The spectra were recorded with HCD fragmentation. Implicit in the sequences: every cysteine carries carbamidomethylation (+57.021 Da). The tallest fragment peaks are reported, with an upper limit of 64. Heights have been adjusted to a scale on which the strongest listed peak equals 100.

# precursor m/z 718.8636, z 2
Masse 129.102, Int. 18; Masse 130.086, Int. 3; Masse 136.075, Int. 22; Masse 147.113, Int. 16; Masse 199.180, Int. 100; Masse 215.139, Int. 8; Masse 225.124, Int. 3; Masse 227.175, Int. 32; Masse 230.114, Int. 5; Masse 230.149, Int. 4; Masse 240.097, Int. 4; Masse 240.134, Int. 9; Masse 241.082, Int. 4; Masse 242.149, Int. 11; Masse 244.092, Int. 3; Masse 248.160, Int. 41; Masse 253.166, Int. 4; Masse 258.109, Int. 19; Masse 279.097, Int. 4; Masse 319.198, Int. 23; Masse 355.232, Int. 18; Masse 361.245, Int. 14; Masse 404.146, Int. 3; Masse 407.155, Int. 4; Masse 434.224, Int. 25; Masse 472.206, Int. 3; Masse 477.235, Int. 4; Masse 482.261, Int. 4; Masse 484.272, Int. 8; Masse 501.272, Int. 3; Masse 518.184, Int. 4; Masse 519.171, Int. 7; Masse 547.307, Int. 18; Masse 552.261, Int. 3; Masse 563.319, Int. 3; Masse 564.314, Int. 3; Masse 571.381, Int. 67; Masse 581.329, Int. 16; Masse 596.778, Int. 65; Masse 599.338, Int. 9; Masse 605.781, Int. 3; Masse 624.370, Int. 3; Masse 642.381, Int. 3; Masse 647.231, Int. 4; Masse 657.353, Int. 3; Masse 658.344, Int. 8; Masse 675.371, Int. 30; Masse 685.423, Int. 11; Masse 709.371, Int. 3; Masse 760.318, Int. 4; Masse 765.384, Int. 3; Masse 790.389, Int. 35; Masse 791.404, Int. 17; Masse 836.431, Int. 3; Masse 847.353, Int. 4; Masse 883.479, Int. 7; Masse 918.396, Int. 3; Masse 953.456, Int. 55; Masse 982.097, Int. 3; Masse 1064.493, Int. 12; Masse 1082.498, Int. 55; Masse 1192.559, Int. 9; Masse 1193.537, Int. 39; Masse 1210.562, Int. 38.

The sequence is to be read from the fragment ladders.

Since the precursor at m/z 718.8636 has charge 2+, its neutral mass is 1435.713 Da.

y-ion ladder, read starting at the C-terminus, from H2O plus a proton (19.018):
y1 147.113: +128.095 = K
y2 248.160: +101.047 = T
y3 319.198: +71.038 = A
y4 434.224: +115.026 = D
y5 547.307: +113.083 = L/I
y6 675.371: +128.064 = Q
y7 790.389: +115.018 = D
y8 953.456: +163.067 = Y
y9 1082.498: +129.042 = E
y10 1210.562: +128.064 = Q
What is left from the last y ion to MH+: 226.16 = a gap consistent with L/I + L/I

b fragments, read from the N-terminus, starting with one proton (1.007):
b2 227.175: +226.168 = a gap consistent with L/I + L/I
b3 355.232: +128.057 = Q
b4 484.272: +129.040 = E

Reading, N- to C-terminus: [gap 226.168]QEYDQLDATK (unresolved stretches are given as masses). L is written for L/I.

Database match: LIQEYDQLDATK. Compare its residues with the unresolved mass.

LI weighs 226.168, for the gap of 226.168.
Total: 1435.719 Da calculated, 1435.713 Da from the precursor.

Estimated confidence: 99%
Peak assignments:
129.10,y1-H2O
130.09,y1-NH3
136.08,imm Y
147.11,y1
199.18,a2
227.18,b2
230.11,internal QE-CO
230.15,y2-H2O
240.10,internal QE-H2O
242.15,internal IQ
244.09,internal DQ
248.16,y2
258.11,internal QE
279.10,internal YD
319.20,y3
355.23,b3
407.16,internal YDQ
434.22,y4
472.21,internal DQLD
477.24,y8^2
484.27,b4
547.31,y5
596.78,y10-H2O^2
605.78,y10^2
657.35,y6-H2O
658.34,y6-NH3
675.37,y6
790.39,y7
953.46,y8
1064.49,y9-H2O
1082.50,y9
1192.56,y10-H2O
1193.54,y10-NH3
1210.56,y10